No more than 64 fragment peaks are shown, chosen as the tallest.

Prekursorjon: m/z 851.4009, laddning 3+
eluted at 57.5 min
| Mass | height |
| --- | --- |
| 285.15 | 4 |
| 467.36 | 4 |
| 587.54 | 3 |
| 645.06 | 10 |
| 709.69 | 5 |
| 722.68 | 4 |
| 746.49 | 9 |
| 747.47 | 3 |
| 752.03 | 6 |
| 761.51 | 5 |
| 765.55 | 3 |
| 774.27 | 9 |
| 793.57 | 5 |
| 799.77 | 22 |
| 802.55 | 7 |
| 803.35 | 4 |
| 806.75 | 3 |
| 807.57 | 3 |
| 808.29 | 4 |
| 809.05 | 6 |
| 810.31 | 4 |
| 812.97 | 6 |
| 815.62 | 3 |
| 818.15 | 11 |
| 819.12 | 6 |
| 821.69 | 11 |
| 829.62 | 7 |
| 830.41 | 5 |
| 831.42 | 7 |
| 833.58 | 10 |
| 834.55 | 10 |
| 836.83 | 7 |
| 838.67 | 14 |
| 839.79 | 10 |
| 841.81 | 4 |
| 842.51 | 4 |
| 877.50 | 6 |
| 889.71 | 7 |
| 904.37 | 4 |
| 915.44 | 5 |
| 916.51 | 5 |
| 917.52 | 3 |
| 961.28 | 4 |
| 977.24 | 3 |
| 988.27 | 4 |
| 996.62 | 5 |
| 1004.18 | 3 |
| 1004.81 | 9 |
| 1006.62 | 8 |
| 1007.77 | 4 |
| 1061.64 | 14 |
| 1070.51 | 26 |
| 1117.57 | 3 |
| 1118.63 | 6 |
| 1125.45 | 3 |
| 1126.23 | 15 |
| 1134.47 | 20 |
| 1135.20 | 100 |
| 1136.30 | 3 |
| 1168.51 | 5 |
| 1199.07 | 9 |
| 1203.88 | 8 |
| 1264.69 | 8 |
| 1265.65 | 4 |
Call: VK(+57.02)EMTERLEDEEEMNAELTAK
Assignment confidence: very low, 35%
Also possible: (+57.02)-VKEMTERLEDEEEMNAELTAK [very low, 35%]
Localization is not certain.
Neutral mass: 2551.181 Da
Ion assignments (top candidate): y7 at 746.49; y8 +M at 877.50; y9 +E at 1006.62; y11 +EE at 1264.69; y15++ at 889.71; y17++ +TE at 1004.81; y19++ +EM at 1134.47; b2 +VK(+57.02) at 285.15; b10++ at 645.06; b12++ +EE at 774.27; b13++ +E at 838.67; b20++ at 1203.88; y7 isotope at 747.47; y9 isotope at 1007.77; y11 isotope at 1265.65

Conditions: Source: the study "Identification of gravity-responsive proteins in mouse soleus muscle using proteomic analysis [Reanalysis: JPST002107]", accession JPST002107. The sample was sourced from Mus musculus. The sample: strain: C57BL/6J; material: soleus muscle; treatment: hypergravity. Protease used: trypsin. Tandem mass spectra were obtained on LTQ Orbitrap Elite. Fragments were measured at unit resolution, so match them within 0.5 m/z.